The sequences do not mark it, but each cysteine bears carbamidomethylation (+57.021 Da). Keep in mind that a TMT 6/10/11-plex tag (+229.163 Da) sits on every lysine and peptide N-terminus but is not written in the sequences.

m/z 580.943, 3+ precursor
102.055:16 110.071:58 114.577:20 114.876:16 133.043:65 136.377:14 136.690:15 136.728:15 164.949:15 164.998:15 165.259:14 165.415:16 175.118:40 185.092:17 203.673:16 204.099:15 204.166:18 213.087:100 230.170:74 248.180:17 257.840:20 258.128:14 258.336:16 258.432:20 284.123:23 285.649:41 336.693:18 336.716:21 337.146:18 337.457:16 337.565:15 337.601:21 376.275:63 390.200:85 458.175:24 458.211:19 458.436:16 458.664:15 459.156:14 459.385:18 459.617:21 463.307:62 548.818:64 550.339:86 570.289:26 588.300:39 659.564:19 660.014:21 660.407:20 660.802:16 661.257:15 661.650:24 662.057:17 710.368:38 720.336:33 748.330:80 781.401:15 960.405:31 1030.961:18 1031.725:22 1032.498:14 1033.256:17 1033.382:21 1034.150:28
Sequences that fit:
* CPTCPDACSSK (confident)
PTMs: only the fixed ones; Elemental formula: C64[13C]8H119N17[15N]2O24S3; Bonds covered: 8 of 10; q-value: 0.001; Protein match: Integrin beta-5 (Itgb5, O70309); Organism: Mus musculus
Fragment matches: y1 = 376.275, y2 = 463.307, y3 = 550.339, y4 = 710.368, y5 = 781.401, b1 = 390.200, b3 = 588.300, b4 = 748.330, b6 = 960.405, b3-18 = 570.289, a4 = 720.336, int PDA = 284.123, imm C(cam) = 133.043, cleaved tag = 230.170

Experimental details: Species of origin: Mus musculus. Recorded for this sample: material: primary lung fibroblasts; tmt channels: control, hypoosmotic, hyperosmotic, low temperature, high temperature (duplicates) mixed in one run. Cleavage enzyme: trypsin. Recorded with HCD fragmentation (instrument: Q Exactive).